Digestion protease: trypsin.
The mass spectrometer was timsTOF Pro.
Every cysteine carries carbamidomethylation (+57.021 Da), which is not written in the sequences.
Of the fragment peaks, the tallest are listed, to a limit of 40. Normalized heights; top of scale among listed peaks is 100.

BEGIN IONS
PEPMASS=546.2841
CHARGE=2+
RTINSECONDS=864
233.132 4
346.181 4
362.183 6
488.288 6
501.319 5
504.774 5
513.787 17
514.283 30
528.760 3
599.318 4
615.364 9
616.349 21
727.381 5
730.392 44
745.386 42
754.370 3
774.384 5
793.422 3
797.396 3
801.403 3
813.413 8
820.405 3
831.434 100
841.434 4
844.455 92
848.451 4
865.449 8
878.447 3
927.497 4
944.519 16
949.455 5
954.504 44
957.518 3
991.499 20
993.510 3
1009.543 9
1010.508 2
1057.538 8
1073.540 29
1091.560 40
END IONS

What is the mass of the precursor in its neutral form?
1090.554 Da, calculated as (m/z − 1.00728) × 2.

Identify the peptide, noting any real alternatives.
M(ox)LTDNNLVR
Probability correct: 0.95

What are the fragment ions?
a2 = 233.132; y4 = 501.319; prec-CH4SO(2+) = 514.283; y5 = 615.364; y6 = 730.392; y7 = 831.434; y8-NH3 = 927.497; y8 = 944.519; prec = 1091.560
Further peaks fit a co-eluting peptide: VM(ox)VEQLEAR (2+), giving b3 = 346.181; y4 = 488.288; y5 = 616.349; y6 = 745.386; y7 = 844.455; y8 = 991.499